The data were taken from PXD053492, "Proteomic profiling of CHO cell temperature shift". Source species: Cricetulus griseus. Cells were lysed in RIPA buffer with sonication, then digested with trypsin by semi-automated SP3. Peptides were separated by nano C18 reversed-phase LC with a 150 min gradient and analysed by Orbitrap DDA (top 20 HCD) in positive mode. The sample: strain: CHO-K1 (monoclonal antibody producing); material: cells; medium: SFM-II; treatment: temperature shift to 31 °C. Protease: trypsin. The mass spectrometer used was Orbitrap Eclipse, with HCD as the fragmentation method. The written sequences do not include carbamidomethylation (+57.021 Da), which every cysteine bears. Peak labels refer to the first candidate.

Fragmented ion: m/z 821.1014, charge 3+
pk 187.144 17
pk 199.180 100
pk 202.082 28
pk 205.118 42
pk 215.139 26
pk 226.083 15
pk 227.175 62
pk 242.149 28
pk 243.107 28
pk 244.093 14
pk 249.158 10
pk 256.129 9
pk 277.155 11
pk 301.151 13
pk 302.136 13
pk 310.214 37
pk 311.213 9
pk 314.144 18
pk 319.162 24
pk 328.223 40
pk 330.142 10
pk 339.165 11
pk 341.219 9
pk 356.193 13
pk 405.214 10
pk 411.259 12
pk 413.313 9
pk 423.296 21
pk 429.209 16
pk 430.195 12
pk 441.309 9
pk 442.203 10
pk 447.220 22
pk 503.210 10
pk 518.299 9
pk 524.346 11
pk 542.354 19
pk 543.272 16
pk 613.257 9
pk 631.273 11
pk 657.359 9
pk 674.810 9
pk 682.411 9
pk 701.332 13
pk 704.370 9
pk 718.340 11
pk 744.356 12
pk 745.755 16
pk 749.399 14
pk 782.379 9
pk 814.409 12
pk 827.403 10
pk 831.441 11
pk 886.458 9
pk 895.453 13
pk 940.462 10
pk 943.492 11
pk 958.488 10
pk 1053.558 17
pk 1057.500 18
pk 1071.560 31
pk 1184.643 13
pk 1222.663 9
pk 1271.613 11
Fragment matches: 205.118 y2 +SV; 319.162 y3 +N; 447.220 y4 +Q; 227.175 b2 +II; 328.223 b3 +T; 441.309 b4 +I; 542.354 b5 +T; 943.492 b9; 1071.560 b10 +Q; 1184.643 b11 +I; 301.151 y3-H2O; 302.136 y3-NH3; 429.209 y4-H2O; 430.195 y4-NH3; 543.272 y5-NH3; 310.214 b3-H2O; 423.296 b4-H2O; 524.346 b5-H2O; 682.411 b7-H2O; 1053.558 b10-H2O; 199.180 a2; 413.313 a4; 187.144 int IT-CO; 202.082 int NS; 215.139 int IT; 242.149 int QI; 243.107 int QN; 244.093 int QD; 249.158 int YL-CO; 277.155 int YL; 314.144 int QNA; 330.142 int QNS; 356.193 int IQN; 405.214 int QYL; 442.203 int QNAQ; 518.299 int QYLL
Hits: {"IITITGTQDQIQNAQYLLQNSV": 0.90}
Formula: C107H177N29O37
Monoisotopic mass: 2460.2860 Da
Organism: Cricetulus griseus
Peptide ends: one end was not made by the enzyme
Residues the ladder does not order: G6-D9, Q12-L18, S21-V22